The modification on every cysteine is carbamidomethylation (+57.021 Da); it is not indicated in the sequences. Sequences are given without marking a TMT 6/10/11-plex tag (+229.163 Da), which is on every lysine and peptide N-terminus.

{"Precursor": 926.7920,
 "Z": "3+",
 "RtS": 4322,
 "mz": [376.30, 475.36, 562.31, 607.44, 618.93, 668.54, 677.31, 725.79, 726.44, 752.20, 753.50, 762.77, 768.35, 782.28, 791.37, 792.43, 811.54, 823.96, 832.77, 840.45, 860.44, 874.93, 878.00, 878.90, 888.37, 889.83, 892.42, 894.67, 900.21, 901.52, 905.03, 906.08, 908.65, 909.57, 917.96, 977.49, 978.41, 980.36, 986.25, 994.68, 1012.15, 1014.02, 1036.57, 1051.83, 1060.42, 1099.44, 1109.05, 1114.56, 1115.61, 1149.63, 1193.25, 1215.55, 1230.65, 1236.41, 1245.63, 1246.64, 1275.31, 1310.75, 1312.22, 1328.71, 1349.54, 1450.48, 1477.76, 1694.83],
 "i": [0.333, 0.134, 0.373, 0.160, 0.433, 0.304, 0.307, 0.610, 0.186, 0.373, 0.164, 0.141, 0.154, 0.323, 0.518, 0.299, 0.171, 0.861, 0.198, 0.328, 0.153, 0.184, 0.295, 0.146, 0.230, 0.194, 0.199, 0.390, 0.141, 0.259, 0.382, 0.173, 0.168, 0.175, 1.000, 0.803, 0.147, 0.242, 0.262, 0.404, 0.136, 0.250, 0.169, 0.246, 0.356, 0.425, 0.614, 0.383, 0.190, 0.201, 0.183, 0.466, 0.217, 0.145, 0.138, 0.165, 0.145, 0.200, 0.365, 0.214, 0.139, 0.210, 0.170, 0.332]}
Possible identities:
1) SCCDYALHVDITHWNDSVK [very high]
PTMs: only the fixed ones
Explained intensity: 59%
Bond coverage: 14 of 18
Taxon: Homo sapiens
Measured neutral mass: 2777.354 Da
Stretches of unproven order: S1-D4, Y5-A6
Fragment assignments: 376.30 -> y1; 475.36 -> y2; 562.31 -> y3; 618.93 -> b8²⁺; 668.54 -> b9²⁺; 677.31 -> y4; 725.79 -> b10²⁺; 752.20 -> b4; 782.28 -> b11²⁺; 791.37 -> y5; 792.43 -> y5 M+1; 823.96 -> b12-H2O²⁺; 832.77 -> b12²⁺; 840.45 -> y12²⁺; 888.37 -> y13-NH3²⁺ or y13-H2O²⁺; 892.42 -> b13-H2O²⁺; 901.52 -> b13²⁺; 977.49 -> y6; 978.41 -> y6 M+1; 986.25 -> b6; 994.68 -> b14²⁺; 1014.02 -> y15²⁺; 1051.83 -> b15²⁺; 1099.44 -> b7; 1109.05 -> b16²⁺; 1114.56 -> y7; 1115.61 -> y7 M+1; 1215.55 -> y8; 1236.41 -> b8; 1328.71 -> y9; 1450.48 -> b10

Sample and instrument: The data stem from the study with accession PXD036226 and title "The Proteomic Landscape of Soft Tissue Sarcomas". Biological source: Homo sapiens. Conditions of this sample: material: formalin-fixed paraffin-embedded tumour tissue; clinical group: soft tissue sarcoma; mixed: 10 sarcoma patient samples plus pooled reference; fraction: high-pH fraction 04. Proteolytic enzyme: trypsin. MS instrument: Orbitrap Fusion Lumos | fragmentation: CID. Fragment m/z values are accurate only to about 0.5.